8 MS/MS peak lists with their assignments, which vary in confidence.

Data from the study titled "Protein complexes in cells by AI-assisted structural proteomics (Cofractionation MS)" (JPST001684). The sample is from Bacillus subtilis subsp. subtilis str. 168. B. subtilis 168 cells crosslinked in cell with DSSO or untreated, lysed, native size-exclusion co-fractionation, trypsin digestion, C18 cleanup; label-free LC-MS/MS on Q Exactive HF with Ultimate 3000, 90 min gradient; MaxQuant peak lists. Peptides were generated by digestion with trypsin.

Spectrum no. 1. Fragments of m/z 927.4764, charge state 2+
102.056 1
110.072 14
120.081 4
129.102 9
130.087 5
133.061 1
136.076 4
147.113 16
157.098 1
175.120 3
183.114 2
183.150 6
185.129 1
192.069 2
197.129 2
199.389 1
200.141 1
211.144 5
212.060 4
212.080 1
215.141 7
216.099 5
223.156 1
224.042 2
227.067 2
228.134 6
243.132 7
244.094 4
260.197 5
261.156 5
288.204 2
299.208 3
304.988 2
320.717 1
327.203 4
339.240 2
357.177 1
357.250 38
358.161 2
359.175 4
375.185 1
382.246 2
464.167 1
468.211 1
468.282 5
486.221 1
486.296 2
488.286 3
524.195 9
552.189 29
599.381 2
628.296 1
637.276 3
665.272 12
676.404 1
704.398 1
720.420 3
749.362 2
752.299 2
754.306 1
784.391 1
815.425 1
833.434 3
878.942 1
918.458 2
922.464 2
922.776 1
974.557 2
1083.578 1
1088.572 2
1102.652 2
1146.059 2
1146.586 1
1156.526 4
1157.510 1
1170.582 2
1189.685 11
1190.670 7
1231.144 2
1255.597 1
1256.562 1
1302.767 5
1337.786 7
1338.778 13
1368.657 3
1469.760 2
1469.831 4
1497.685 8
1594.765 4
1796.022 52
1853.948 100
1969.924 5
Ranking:
1) EN[-17.0265]GMHISKFEVLEPLK, about even
Annotated peaks: 102.056: a1 | 110.072: Imm-H | 120.081: Imm-F | 129.102: y1-18 | 130.087: y1-17 | 147.113: y1 | 227.067: b2 | 260.197: y2 | 339.240: y3-18 | 357.250: y3 | 468.282: y4-18 | 486.296: y4 | 524.195: a5 | 552.189: b5 | 599.381: y5 | 628.296: b11^2 | 637.276: a6 | 665.272: b6 | 720.420: y12^2 | 749.362: b13^2 | 752.299: b7 | 974.557: y8 | 1102.652: y9 | 1156.526: b10 | 1189.685: y10 | 1255.597: b11 | 1302.767: y11 | 1368.657: b12 | 1497.685: b13 | 1594.765: b14 | 1853.948: precursor

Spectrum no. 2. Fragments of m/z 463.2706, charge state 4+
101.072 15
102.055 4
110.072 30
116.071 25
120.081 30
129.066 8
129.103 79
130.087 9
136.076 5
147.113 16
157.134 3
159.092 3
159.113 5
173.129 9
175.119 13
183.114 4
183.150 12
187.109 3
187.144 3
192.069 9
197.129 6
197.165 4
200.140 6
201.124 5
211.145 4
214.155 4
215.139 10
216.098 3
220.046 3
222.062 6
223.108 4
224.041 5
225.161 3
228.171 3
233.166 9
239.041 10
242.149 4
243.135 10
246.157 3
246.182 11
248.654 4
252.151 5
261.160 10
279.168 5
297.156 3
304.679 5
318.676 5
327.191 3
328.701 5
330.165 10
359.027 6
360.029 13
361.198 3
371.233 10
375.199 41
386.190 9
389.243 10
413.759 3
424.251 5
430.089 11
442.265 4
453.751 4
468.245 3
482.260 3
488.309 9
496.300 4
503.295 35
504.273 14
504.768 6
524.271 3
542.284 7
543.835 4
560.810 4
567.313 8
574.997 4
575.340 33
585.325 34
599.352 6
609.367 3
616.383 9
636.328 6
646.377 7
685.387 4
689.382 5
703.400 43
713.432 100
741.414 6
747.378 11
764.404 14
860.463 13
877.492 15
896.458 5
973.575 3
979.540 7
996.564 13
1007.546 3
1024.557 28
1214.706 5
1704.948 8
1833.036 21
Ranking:
1) KLEQHQLFIPLKGE[+14.0157]R, highly likely
Annotated peaks: 101.072: Imm-Q | 102.055: Imm-E | 110.072: Imm-H | 120.081: Imm-F | 175.119: y1 | 225.161: b2-17 | 252.151: y4^2 | 318.676: b5^2 | 371.233: b3 | 375.199: y3 | 413.759: y7^2 | 442.265: LKGE[+14.0157] internal | 482.260: b4-17 | 503.295: y4 | 504.273: b8-17^2 | 543.835: y9^2 | 560.810: b9-17^2 | 599.352: y5-17 | 616.383: y5 | 713.432: y6 | 747.378: b6-17 | 764.404: b6 | 860.463: b7-17 | 877.492: b7 | 973.575: y8 | 996.564: a8 | 1007.546: b8-17 | 1024.557: b8 | 1704.948: y14-17

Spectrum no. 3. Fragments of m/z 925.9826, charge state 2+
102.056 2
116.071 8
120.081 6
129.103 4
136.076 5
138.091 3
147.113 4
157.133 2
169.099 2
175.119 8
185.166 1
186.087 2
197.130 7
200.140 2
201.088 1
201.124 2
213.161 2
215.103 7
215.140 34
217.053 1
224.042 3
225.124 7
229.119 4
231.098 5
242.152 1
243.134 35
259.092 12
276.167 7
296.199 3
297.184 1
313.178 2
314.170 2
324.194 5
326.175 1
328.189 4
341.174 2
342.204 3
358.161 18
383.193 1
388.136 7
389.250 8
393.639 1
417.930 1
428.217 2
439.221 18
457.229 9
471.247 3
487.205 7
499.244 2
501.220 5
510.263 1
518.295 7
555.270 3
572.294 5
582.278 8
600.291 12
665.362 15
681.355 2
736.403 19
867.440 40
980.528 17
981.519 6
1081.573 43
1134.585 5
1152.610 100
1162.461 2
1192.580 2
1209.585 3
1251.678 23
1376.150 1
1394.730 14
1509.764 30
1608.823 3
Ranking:
1) ELVDE[+14.0157]VATLMAFEITR, highly likely
Annotated peaks: 102.056: a1 | 120.081: Imm-F | 175.119: y1 | 185.166: LV-28 internal | 213.161: LV internal | 215.103: VD internal | 215.140: a2 | 225.124: b2-18 | 231.098: DE[+14.0157]-28 internal | 243.134: b2 | 259.092: DE[+14.0157] internal | 276.167: y2 | 314.170: E[+14.0157]VA internal | 324.194: b3-18 | 328.189: LVD internal | 342.204: b3 | 358.161: VDE[+14.0157] internal | 389.250: y3 | 439.221: b4-18 | 457.229: b4 | 471.247: LVDE[+14.0157] internal | 518.295: y4 | 572.294: a5 | 582.278: b5-18 | 600.291: b5 | 665.362: y5 | 736.403: y6 | 867.440: y7 | 980.528: y8 | 1081.573: y9 | 1152.610: y10 | 1251.678: y11 | 1394.730: y12 | 1509.764: y13 | 1608.823: y14

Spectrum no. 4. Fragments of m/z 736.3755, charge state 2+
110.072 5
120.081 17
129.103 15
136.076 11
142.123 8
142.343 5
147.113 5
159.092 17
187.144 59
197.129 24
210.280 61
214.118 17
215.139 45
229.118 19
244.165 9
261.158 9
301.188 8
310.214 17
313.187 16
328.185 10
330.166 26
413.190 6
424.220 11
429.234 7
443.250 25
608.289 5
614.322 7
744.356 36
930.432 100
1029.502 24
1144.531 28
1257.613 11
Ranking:
1) LTLDVWT[-18.0106]DGSTGPK, less likely
2) LTLDVWTDGST[-18.0106]GPK, less likely
3) LTLDVWTD[-18.0106]GSTGPK, less likely
4) LTLDVWTDGS[-18.0106]TGPK, less likely
Same sequence; the site is what is uncertain.
Annotated peaks (first sequence): 129.103: y1-18 | 147.113: y1 | 159.092: Imm-W | 187.144: a2 | 197.129: b2-18 | 215.139: b2 | 229.118: LD internal | 244.165: y2 | 301.188: y3 | 310.214: b3-18 | 328.185: LDV internal | 330.166: TLD internal | 429.234: TLDV internal | 443.250: b4 | 744.356: y8 | 930.432: y9 | 1029.502: y10 | 1144.531: y11 | 1257.613: y12

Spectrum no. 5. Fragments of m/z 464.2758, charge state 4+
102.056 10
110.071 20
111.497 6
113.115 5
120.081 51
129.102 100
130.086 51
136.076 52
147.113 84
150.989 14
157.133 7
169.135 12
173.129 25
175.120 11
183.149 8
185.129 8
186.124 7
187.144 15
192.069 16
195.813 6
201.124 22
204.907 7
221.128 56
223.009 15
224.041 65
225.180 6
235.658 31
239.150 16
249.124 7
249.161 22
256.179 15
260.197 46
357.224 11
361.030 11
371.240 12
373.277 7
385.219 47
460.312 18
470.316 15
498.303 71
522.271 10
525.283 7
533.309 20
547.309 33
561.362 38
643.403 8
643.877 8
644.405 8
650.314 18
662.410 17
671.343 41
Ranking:
1) VRELAN[+0.9840]GRPVVTTSLLK, highly likely
Annotated peaks: 102.056: Imm-E | 120.081: b2-17^2 | 129.102: y1-18 | 130.086: y1-17 | 147.113: y1 | 157.133: LA-28 internal | 173.129: VT-28 internal | 185.129: LA internal | 187.144: y3^2 | 201.124: VT internal | 239.150: b2-17 | 256.179: b2 | 260.197: y2 | 357.224: a3 | 373.277: y3 | 385.219: b3 | 460.312: y4 | 498.303: b4 | 547.309: b10^2 | 561.362: y5 | 662.410: y6

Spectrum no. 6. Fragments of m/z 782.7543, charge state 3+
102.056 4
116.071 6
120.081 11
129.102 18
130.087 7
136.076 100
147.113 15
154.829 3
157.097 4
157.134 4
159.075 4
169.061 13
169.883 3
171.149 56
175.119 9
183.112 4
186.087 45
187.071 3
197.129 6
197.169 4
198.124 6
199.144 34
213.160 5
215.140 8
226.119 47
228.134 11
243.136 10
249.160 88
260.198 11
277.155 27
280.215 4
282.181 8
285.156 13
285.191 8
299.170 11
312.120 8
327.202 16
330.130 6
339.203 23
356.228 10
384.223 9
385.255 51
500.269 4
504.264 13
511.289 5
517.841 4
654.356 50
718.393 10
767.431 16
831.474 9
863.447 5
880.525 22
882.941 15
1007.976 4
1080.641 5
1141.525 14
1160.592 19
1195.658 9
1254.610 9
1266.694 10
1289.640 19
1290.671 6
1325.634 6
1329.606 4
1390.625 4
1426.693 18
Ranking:
1) VVAGVGVPQITAIYDC[+71.0371]ATE[+14.0157]ARK, less likely
2) VVAGVGVPQITAIYDC[+71.0371]ATEAR[+14.0157]K, less likely
Same sequence; the site is what is uncertain.
Annotated peaks (first sequence): 129.102: y1-18 | 130.087: y1-17 | 136.076: Imm-Y | 147.113: y1 | 171.149: a2 | 199.144: b2 | 228.134: VAG internal | 285.156: AGVG internal | 327.202: b4 | 339.203: PQI internal | 511.289: PQITA internal | 863.447: y7 | 882.941: y15^2 | 1141.525: y9 | 1254.610: y10 | 1325.634: y11 | 1426.693: y12

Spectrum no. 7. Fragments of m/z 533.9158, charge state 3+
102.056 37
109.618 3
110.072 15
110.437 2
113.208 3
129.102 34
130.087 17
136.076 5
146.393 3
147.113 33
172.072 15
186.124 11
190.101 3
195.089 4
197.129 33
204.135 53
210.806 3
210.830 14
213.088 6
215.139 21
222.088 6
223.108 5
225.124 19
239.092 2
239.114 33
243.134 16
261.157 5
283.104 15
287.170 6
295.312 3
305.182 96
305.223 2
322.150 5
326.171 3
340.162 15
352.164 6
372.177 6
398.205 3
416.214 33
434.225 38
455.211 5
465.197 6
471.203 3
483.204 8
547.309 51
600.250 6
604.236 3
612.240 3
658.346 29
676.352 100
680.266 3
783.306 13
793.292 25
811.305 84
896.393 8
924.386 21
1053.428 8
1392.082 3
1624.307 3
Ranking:
1) THTMEN[-17.0265]GGIELETGK, more likely than not
Annotated peaks: 102.056: Imm-E | 110.072: Imm-H | 129.102: y1-18 | 130.087: y1-17 | 147.113: y1 | 186.124: y2-18 | 204.135: y2 | 215.139: IE-28 internal | 225.124: IE-18 internal | 239.114: b2 | 243.134: IE internal | 287.170: y3-18 | 305.182: y3 | 322.150: b3-18 | 340.162: b3 | 372.177: ELE internal | 416.214: y4-18 | 434.225: y4 | 471.203: b4 | 547.309: y5 | 600.250: b5 | 658.346: y6-18 | 676.352: y6 | 783.306: a8 | 793.292: b8-18 | 811.305: b8 | 896.393: a9 | 924.386: b9 | 1053.428: b10

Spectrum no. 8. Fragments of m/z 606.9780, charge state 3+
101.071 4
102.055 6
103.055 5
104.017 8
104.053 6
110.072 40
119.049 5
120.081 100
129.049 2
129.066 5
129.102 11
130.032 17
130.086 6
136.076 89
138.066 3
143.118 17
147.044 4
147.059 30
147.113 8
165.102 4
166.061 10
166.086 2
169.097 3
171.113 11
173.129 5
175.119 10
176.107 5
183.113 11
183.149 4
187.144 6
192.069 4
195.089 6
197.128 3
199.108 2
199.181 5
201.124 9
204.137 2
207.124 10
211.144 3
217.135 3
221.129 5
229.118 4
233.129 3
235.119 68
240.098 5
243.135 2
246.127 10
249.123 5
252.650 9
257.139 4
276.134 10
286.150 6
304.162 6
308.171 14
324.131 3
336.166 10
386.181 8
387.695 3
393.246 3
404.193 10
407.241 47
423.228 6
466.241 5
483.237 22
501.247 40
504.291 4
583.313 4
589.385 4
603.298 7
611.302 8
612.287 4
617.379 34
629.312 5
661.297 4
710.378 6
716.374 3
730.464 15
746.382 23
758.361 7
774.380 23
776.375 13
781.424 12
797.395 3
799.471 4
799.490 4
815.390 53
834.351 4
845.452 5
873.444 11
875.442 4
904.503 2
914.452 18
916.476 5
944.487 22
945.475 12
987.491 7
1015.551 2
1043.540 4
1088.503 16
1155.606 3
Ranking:
1) YPDREIVAVFQPHTF, almost certain
Annotated peaks: 101.071: Imm-Q | 102.055: Imm-E | 110.072: Imm-H | 120.081: Imm-F | 136.076: Imm-Y | 166.086: y1 | 233.129: a2 | 249.123: y2-18 | 336.166: PHT internal | 386.181: y3-18 | 387.695: b6^2 | 404.193: y3 | 483.237: y4-18 | 501.247: y4 | 629.312: y5 | 661.297: b5 | 746.382: a6 | 758.361: y6-18 | 774.380: b6 | 776.375: y6 | 845.452: a7 | 873.444: b7 | 875.442: y7 | 944.487: b8